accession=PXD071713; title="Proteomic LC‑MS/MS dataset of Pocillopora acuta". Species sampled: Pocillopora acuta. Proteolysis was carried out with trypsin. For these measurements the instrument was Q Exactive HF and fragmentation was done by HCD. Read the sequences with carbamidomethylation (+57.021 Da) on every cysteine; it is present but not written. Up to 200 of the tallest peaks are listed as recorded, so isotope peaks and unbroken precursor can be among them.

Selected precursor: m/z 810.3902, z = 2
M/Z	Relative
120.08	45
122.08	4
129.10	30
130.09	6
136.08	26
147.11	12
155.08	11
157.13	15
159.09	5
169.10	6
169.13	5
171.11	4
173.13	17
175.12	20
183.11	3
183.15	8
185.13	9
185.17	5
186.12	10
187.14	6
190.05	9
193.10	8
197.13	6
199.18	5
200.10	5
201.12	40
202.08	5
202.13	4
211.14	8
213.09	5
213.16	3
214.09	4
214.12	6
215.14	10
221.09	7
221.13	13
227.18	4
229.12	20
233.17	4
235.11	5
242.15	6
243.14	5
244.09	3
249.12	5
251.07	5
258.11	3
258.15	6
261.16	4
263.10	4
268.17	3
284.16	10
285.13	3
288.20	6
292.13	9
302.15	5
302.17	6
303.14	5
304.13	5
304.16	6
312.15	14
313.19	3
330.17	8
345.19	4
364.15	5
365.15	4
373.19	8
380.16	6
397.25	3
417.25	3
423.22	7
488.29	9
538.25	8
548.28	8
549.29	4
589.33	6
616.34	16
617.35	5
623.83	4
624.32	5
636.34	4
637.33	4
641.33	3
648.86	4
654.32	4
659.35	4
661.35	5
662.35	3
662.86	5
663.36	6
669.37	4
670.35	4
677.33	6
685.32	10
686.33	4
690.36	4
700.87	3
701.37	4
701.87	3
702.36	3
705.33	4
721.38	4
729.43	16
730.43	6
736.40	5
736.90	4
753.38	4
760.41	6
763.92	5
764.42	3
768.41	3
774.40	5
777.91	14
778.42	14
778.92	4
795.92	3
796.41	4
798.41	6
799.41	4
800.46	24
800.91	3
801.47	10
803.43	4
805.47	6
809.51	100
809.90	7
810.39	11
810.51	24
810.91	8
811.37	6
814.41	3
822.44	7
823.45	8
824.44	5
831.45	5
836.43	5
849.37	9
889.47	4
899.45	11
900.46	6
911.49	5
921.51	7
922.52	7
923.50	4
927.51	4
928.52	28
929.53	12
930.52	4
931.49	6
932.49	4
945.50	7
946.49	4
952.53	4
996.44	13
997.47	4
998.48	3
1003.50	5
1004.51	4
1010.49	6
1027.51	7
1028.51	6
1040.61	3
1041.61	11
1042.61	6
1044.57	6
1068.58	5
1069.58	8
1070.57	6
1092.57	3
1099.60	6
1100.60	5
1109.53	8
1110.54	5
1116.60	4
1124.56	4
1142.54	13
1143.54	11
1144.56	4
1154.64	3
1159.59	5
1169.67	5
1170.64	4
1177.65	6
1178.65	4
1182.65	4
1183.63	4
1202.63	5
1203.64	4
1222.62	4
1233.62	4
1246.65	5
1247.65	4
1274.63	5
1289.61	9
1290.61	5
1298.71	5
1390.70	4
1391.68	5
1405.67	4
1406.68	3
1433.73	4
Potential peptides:
  YSFILFGDEPFER - 95%
Modified residues: none | Backbone bonds with an ion: 7 of 12 | Order taken from the database: Y1-I4, G7-D8, P10-F11
Assignments: 175.12: y1; 304.16: y2; 548.28: y4; 677.33: y5; 849.37: y7; 996.44: y8; 1109.53: y9; 380.16: b3-H2O; 810.39: parent++; 120.08: imm. F; 136.08: imm. Y; 549.29: y4 isotope
Further peaks fit a co-eluting peptide: DLTFDQTLFDFEK [z=2] - 147.11: y1; 229.12: b2; 330.17: b3; 423.22: y3; 538.25: y4; 685.32: y5; 798.41: y6; 899.45: y7; 1027.51: y8; 1142.54: y9; 1289.61: y10